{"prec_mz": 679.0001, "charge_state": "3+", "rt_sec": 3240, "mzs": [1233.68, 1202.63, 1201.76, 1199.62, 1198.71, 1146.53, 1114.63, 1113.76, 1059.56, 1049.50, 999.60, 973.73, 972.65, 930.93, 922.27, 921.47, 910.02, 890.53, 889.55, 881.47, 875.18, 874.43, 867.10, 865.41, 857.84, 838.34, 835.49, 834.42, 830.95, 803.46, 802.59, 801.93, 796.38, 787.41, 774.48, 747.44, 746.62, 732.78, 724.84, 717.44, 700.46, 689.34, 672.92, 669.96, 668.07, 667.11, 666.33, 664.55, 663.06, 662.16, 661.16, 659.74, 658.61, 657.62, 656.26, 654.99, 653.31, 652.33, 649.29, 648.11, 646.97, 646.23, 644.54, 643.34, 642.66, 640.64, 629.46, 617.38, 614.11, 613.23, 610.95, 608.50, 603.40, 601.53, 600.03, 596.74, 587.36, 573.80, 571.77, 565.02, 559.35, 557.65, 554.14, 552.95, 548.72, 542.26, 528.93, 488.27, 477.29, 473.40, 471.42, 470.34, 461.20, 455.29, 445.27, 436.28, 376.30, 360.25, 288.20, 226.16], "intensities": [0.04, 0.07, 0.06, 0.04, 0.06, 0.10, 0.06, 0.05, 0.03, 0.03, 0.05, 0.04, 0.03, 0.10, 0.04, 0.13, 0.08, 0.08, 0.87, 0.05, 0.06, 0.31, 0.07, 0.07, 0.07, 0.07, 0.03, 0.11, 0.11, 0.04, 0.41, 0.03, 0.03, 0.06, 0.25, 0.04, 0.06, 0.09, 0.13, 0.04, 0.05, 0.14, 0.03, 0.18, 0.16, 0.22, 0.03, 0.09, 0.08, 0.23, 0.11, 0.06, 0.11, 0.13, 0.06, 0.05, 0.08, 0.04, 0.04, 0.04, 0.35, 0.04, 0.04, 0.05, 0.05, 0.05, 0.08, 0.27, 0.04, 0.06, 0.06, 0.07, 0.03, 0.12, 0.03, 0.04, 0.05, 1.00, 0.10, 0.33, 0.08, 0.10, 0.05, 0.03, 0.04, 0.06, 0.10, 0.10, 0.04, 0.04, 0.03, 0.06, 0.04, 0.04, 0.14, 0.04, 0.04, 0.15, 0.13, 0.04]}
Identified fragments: {"y(3)": 360.25, "b(6)^2": 445.27, "b(2)": 455.29, "y(8)^2": 461.20, "y(4)-H2O": 470.34, "y(4)": 488.27, "y(5)": 559.35, "y(10)-H2O^2": 565.02, "y(10)^2": 573.80, "b(9)^2": 601.53, "y(11)^2": 617.38, "b(4)": 689.34, "b(12)^2 or a(5)": 774.48, "b(5)": 802.59, "b(5) iso1": 803.46, "y(7)": 834.42, "y(7) iso1": 835.49, "b(6)": 889.55, "b(6) iso1": 890.53, "y(8)": 921.47, "y(8) iso1": 922.27, "b(15)^2": 930.93, "y(9)": 1049.50, "b(8)": 1114.63, "y(10)": 1146.53, "b(9)": 1201.76, "y(11)": 1233.68}
Candidate: [TMT6plex]-PQSFISPQSC[Carbamidomethyl]DAQGQR
Match probability: 0.99
Alternative assignments: none found
Chemical formula: C82[13C]4H136N25[15N]O29S; Calculated monoisotopic mass: 2033.9792 Da; Matched intensity: 47%; Bonds covered: 11 of 15; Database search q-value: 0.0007; Protein: Calpain-7 (CAPN7, Q9Y6W3); Protein's organism: Homo sapiens; Order not fixed by the main ion series: P1-Q2, S3-F4, C10-D11, G14-Q15

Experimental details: Source organism: Homo sapiens. Conditions of this sample: run type: fraction series; strain: Jurkat; material: cells; health: T-cell acute lymphoblastic leukemia cell line; time: 4 hours; tmt channels: vehicle (DMSO) x3, ALV1 1 µM, ALV2 1 µM; fraction: 15. Enzymatic digestion was performed using trypsin. For these measurements the instrument was Orbitrap Fusion Lumos and fragmentation was done by CID. Expect fragment mass errors of up to 0.5 m/z.